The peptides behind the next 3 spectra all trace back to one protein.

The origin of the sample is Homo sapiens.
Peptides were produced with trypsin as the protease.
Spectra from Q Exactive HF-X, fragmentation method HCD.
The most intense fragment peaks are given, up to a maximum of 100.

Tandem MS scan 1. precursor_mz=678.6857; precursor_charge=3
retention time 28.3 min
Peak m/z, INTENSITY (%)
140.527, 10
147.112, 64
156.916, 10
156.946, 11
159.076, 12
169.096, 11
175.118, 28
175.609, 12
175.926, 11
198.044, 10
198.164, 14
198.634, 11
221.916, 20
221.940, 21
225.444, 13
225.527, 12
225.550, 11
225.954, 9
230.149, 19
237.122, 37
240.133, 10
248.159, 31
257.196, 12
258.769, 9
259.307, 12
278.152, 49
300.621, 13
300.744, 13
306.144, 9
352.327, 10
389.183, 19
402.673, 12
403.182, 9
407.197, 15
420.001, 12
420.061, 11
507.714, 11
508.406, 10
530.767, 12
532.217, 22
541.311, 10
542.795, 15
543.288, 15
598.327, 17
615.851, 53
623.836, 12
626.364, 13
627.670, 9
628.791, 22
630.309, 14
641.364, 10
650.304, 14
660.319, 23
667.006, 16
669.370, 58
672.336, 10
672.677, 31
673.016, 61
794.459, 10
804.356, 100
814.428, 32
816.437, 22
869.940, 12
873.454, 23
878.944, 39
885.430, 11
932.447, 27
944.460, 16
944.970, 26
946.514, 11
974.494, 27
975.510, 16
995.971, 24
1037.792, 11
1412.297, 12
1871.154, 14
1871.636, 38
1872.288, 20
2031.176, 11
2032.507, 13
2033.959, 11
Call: RELAAGAFGTKKPNADEMK (confidence 99%)
Interpreted peaks: 147.11: y1; 278.15: y2; 407.20: y3; 804.36: y7; 932.45: y8; 530.77: y9++; 541.31: b5; 598.33: b6; 669.37: b7; 816.44: b8; 873.45: b9; 974.49: b10; 615.85: b12++; 814.43: b16++; 878.94: b17++; 944.46: b18++; 389.18: y3-H2O; 542.80: b11-H2O++; 543.29: b11-NH3++; 869.94: b17-H2O++; 672.68: p-H2O+++; 673.02: p-NH3+++; 159.08: internal GT; 230.15: internal TK; 257.20: internal KK; 306.14: internal FGT; 944.97: b18++ M+1

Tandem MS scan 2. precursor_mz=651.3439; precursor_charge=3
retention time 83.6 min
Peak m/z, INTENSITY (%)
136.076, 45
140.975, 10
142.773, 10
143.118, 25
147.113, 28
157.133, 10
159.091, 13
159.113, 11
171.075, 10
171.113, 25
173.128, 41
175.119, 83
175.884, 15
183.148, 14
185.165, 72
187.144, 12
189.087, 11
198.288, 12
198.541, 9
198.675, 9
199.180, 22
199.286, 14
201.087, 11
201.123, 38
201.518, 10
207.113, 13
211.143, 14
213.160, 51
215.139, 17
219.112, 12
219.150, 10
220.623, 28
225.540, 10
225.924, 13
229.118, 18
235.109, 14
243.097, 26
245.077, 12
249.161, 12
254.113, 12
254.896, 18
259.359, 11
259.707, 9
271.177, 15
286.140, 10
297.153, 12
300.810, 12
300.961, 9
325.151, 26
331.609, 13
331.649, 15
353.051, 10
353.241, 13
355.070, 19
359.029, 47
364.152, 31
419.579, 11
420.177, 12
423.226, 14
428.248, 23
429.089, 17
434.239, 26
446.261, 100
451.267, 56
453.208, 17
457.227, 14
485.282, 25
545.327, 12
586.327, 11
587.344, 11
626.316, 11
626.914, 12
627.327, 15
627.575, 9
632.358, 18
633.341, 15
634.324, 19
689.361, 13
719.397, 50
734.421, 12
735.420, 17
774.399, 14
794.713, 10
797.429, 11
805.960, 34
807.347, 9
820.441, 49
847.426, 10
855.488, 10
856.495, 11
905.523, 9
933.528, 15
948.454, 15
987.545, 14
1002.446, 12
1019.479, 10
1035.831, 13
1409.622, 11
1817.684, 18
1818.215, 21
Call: VIEDVAFACALTSSVPTTK (confidence 90%)
Interpreted peaks: 147.11: y1; 446.26: y4; 545.33: y5; 632.36: y6; 719.40: y7; 820.44: y8; 933.53: y9; 213.16: b2; 457.23: b4; 627.33: b6; 774.40: b7; 948.45: b9; 1019.48: b10; 428.25: y4-H2O; 987.55: y10-NH3; 185.17: a2; 286.14: internal DVA

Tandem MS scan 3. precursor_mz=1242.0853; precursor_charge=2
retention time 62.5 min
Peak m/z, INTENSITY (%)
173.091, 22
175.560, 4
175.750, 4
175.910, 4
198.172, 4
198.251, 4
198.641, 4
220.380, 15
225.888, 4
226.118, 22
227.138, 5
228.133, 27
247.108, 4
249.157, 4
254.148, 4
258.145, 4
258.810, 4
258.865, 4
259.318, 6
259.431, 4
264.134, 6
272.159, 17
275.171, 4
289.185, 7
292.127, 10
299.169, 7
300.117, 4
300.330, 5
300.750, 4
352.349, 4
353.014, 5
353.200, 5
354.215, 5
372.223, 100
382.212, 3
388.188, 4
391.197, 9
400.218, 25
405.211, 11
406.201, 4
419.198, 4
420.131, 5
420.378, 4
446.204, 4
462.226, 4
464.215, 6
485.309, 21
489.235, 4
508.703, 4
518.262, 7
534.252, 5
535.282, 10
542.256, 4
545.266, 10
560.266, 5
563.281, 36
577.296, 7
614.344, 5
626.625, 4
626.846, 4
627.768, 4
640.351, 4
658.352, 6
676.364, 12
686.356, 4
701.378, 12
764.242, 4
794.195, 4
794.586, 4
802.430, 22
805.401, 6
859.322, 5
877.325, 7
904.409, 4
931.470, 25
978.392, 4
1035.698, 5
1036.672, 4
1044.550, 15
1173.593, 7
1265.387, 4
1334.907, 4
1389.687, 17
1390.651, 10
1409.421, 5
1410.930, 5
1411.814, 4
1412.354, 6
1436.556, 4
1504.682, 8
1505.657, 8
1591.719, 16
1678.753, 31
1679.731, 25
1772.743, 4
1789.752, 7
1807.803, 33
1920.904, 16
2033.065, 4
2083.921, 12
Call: TAVQYIESSDSEEIETSELPQK (confidence 99%)
Interpreted peaks: 275.17: y2; 372.22: y3; 485.31: y4; 614.34: y5; 701.38: y6; 802.43: y7; 931.47: y8; 1044.55: y9; 1173.59: y10; 1389.69: y12; 1504.68: y13; 1591.72: y14; 1678.75: y15; 1807.80: y16; 904.41: y16++; 1920.90: y17; 2083.92: y18; 173.09: b2; 272.16: b3; 400.22: b4; 563.28: b5; 676.36: b6; 805.40: b7; 258.15: y2-NH3; 354.22: y3-H2O; 254.15: b3-H2O; 382.21: b4-H2O; 545.27: b5-H2O; 658.35: b6-H2O; 535.28: a5; 226.12: internal PQ; 228.13: internal VQ; 264.13: internal QY-CO; 292.13: internal QY; 299.17: internal AVQ; 391.20: internal VQY; 405.21: internal QYI; 534.25: internal QYIE

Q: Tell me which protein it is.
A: Helicase-like transcription factor (HLTF, Q14527).

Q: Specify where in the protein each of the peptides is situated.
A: TAVQYIESSDSEEIETSELPQK (390-411), VIEDVAFACALTSSVPTTK (434-452), RELAAGAFGTKKPNADEMK (978-996).

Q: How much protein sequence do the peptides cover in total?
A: 60 of 1009 residues, which is 6%.